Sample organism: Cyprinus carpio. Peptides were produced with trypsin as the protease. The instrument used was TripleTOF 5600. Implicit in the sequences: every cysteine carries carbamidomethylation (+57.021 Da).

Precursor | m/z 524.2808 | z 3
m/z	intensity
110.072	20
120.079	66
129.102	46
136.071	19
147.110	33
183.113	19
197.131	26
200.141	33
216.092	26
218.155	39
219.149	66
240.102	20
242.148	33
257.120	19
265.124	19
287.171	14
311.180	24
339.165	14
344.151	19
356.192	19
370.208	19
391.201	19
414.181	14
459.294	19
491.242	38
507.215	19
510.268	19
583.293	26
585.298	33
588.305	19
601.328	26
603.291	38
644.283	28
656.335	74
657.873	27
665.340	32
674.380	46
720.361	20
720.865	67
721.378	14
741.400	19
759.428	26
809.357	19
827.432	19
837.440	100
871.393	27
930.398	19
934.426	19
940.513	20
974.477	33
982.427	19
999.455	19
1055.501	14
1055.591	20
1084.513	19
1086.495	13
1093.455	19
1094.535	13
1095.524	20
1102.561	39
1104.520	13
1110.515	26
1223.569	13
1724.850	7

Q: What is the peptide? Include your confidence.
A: LQQVQHYTNQLAK
Assignment confidence: confident

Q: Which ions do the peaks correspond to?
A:
  110.072 imm. H
  129.102 y1-H2O
  147.110 y1
  200.141 y2-H2O
  242.148 b2
  287.171 y5²⁺
  356.192 int QQV
  370.208 b3
  459.294 y4
  491.242 b8-NH3²⁺
  507.215 int YTNQ
  601.328 y10²⁺
  656.335 y11-H2O²⁺
  665.340 y11²⁺
  674.380 y6
  720.361 y12-H2O²⁺
  720.865 y12-NH3²⁺
  837.440 y7
  1094.535 b9-H2O
  1095.524 b9-NH3
  1102.561 y9
  1223.569 b10-NH3

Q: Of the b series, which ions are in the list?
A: b2 and b3.